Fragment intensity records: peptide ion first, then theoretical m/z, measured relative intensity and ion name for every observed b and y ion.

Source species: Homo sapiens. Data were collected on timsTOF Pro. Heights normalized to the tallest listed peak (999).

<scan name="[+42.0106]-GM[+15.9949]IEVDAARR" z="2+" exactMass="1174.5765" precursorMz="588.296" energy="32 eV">
<mz_values>247.0747 331.2201 360.1588 588.2698 588.3212 774.3339 816.4323 929.5163 1001.4720</mz_values>
<intensity_values>621 441 999 972 531 585 936 405 252</intensity_values>
<label>"b2" "y2" "b3" "b5" "y5" "b7" "y7" "y8" "b9"</label>
</scan>

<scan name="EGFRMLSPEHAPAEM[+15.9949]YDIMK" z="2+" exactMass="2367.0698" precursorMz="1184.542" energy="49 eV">
<mz_values>278.1533 391.2374 669.3276 734.3654 821.3975 945.4056 1113.4955 1184.5326 1184.5518</mz_values>
<intensity_values>148 318 236 401 110 258 379 555 999</intensity_values>
<label>"y2" "y3" "y5" "b6" "b7" "y7" "y9" "y10" "b10"</label>
</scan>

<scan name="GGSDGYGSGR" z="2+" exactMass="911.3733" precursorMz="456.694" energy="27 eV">
<mz_values>317.1092 319.1725 374.1306 376.1939 537.1940 539.2573 596.2787 711.3057 798.3376</mz_values>
<intensity_values>107 195 25 913 57 495 999 560 90</intensity_values>
<label>"b4" "y3" "b5" "y4" "b6" "y5" "y6" "y7" "y8"</label>
</scan>